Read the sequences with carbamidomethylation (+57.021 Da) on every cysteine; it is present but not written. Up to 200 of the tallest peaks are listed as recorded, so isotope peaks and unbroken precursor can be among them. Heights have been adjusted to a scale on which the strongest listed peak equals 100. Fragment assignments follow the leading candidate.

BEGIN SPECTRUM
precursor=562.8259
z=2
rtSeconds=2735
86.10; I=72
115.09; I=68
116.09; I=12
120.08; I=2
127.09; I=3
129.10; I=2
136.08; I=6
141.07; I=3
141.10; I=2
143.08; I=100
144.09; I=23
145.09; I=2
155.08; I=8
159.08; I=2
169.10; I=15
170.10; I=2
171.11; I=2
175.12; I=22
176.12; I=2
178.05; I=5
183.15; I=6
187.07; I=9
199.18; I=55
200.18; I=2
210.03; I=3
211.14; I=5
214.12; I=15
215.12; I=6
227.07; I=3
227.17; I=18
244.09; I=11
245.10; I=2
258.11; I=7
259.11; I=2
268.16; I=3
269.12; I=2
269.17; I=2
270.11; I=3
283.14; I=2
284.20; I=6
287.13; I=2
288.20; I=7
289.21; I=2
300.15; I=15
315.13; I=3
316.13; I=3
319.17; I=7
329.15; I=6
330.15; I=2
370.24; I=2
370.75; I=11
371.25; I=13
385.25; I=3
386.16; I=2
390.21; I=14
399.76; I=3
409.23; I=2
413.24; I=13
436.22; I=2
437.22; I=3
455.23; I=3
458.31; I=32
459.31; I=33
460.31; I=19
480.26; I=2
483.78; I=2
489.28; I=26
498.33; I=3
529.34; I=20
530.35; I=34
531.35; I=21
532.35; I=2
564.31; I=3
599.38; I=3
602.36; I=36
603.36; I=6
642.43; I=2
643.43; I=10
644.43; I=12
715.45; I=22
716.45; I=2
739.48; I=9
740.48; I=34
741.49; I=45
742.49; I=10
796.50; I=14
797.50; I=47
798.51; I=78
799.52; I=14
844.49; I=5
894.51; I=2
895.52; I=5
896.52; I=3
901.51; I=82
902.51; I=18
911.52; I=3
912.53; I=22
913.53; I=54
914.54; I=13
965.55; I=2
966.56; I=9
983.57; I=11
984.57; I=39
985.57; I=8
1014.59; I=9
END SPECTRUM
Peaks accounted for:
y1	175.12
y2	288.20
y4	458.31
y5	529.34
y6	642.43
y7	739.48
y7(2+)	370.24
y8	796.50
b2	143.08
b3	214.12
b4	329.15
b5	386.16
y9-NH3	894.51
a2	115.09
int(ADG)	244.09
int(AAD)	258.11
int(GPL)	268.16
int(DGP)	270.11
int(GIL)	284.20
int(AADG)	315.13
L/I immonium	86.10
a2+i	116.09
b2+i	144.09
y1+i	176.12
int(ADG)+i	245.10
int(AAD)+i	259.11
y2+i	289.21
b4+i	330.15
Top hit: AAADGPLAGILR - secure, 99%
Mods: none | Calculated mass: 1123.6350 Da | Precursor mass error: +2.0 ppm | Explained intensity: 31% | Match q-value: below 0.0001 | Species: Amycolatopsis mediterranei | Residues the ladder does not order: G9-I10

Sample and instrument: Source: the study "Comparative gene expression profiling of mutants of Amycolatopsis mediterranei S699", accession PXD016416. Taxonomy: Amycolatopsis mediterranei S699. Experimental condition: material: cells. The digesting enzyme was trypsin. The instrument was Q Exactive.